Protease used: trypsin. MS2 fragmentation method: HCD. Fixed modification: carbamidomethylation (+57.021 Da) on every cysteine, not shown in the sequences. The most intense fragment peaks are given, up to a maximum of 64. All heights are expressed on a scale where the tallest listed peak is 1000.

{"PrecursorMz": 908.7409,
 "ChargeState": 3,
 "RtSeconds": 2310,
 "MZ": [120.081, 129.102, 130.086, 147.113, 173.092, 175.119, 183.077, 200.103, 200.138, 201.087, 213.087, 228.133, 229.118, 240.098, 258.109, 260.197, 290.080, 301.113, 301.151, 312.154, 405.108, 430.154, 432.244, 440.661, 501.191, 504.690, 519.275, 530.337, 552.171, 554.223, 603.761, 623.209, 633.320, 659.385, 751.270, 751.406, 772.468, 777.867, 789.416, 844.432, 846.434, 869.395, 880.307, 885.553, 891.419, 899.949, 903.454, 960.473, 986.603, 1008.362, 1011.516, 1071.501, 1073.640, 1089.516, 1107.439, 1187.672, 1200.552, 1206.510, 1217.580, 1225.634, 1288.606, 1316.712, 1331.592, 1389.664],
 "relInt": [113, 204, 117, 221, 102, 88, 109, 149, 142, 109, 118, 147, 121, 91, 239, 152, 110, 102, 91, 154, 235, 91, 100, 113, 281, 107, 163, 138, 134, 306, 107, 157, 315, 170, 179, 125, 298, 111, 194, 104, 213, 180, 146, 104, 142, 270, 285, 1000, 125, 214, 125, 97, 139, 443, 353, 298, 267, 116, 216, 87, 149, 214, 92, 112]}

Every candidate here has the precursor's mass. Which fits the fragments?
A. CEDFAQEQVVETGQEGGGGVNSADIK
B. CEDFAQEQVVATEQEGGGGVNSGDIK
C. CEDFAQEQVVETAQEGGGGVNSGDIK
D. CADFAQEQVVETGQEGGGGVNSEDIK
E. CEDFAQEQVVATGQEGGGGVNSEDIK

It is C, CEDFAQEQVVETAQEGGGGVNSGDIK. Matched b and y fragment ions: 13 for A, 20 for B, 22 for C, 2 for D and 11 for E.

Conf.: 99%
Fragment matches: 147.11 (y1); 260.20 (y2); 432.24 (y4); 519.28 (y5); 633.32 (y6); 789.42 (y8); 846.43 (y9); 903.45 (y10); 960.47 (y11); 1089.52 (y12); 1217.58 (y13); 1288.61 (y14); 1389.66 (y15); 290.08 (b2); 405.11 (b3); 552.17 (b4); 623.21 (b5); 751.27 (b6); 880.31 (b7); 1008.36 (b8); 1107.44 (b9); 1206.51 (b10); 129.10 (y1-H2O); 130.09 (y1-NH3); 1071.50 (y12-H2O); 1200.55 (y13-NH3); 173.09 (internal TA); 200.10 (internal AQ); 200.14 (internal QV-CO); 228.13 (internal QV); 229.12 (internal VE); 240.10 (internal QE-H2O); 258.11 (internal QE); 301.11 (internal EGGG); 301.15 (internal TAQ); 120.08 (F immonium)